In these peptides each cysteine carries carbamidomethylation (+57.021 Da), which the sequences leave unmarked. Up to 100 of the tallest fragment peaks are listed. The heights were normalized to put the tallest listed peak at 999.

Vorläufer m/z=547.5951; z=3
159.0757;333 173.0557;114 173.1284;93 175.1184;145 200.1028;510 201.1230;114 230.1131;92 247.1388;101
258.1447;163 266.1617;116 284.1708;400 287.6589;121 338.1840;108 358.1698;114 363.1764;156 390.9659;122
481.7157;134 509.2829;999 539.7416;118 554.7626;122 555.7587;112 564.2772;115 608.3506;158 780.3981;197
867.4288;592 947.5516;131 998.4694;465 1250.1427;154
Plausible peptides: {"DGISAAQMSGDVPQHK": "probable, 90%"}
PTMs: none; Formula: C67H109N21O25S; Calculated mass: 1639.7624 Da; Precursor mass error: +0.6 ppm; Intensity explained: 78%; Bond coverage: 7 of 15; Taxon: Pseudomonas aeruginosa; Measured neutral mass: 1639.763 Da; Residues the ladder does not order: D1-G2, I3-Q7, G10-D11, P13-Q14, H15-K16
Identified fragments:
m/z 159.0757: internal SA
m/z 173.0557: b_2
m/z 173.1284: internal IS-CO
m/z 200.1028: internal AQ
m/z 201.1230: internal IS
m/z 230.1131: internal SAA
m/z 258.1447: a_3
m/z 266.1617: y_2-H2O
m/z 284.1708: y_2
m/z 358.1698: internal SAAQ
m/z 363.1764: internal PQH
m/z 509.2829: y_4
m/z 554.7626: y_10-H2O++
m/z 608.3506: y_5
m/z 780.3981: y_7
m/z 867.4288: y_8
m/z 998.4694: y_9

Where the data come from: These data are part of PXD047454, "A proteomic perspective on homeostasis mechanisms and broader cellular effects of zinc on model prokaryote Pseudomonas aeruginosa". Species of origin: Pseudomonas aeruginosa PAO1. Conditions of this sample: material: cells; medium: M9 minimal medium; time: 16 h (mid-log phase). The protease used was trypsin. MS used: Q Exactive.